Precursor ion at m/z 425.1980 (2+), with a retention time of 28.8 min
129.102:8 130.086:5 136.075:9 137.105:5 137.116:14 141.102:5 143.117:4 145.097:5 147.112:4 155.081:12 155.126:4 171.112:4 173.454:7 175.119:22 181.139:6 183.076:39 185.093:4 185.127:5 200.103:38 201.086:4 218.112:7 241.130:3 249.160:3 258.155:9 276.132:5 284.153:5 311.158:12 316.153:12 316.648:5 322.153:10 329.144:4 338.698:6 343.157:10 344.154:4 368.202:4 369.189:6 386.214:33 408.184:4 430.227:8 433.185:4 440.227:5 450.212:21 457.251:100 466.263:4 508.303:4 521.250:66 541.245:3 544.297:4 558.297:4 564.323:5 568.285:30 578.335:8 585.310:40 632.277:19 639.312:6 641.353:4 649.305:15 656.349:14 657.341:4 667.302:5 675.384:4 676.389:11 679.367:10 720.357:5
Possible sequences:
- [Acetyl]-SAQAQM[Oxidation]R - high
PTMs: acetylation on the N-terminus and oxidation on M6 | Formula: C32H56N12O13S | Error: +0.5 ppm | Cleavages seen: 5 of 6 | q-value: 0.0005 | Observed mass: 848.381 Da
Annotated peaks:
m/z 175.119: y1+
m/z 183.076: b2-H2O+
m/z 201.086: b2+
m/z 258.155: y2-CH4SO+
m/z 316.648: y5-NH3++
m/z 322.153: y2+
m/z 329.144: b3+
m/z 386.214: y3-CH4SO+
m/z 433.185: y3-NH3+
m/z 450.212: y3+
m/z 457.251: y4-CH4SO+
m/z 521.250: y4+
m/z 585.310: y5-CH4SO+
m/z 632.277: y5-NH3+
m/z 649.305: y5+
m/z 656.349: y6-CH4SO+

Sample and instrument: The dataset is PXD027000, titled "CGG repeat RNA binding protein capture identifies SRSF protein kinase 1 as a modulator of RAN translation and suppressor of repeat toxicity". Source species: Homo sapiens. Triplex SILAC HEK293T, PP7-tagged RNA baits captured with PCP-3xFLAG on M2 FLAG beads; on-bead DTT reduction and trypsin digestion; 50 cm PepMap C18 nano-LC, 180 min gradient; Orbitrap Fusion. Recorded for this sample: strain: HEK293T; material: cells; extract: FLAG pull-down of PP7-tagged RNA. Proteolytic enzyme: trypsin. Setup: Orbitrap Fusion, HCD.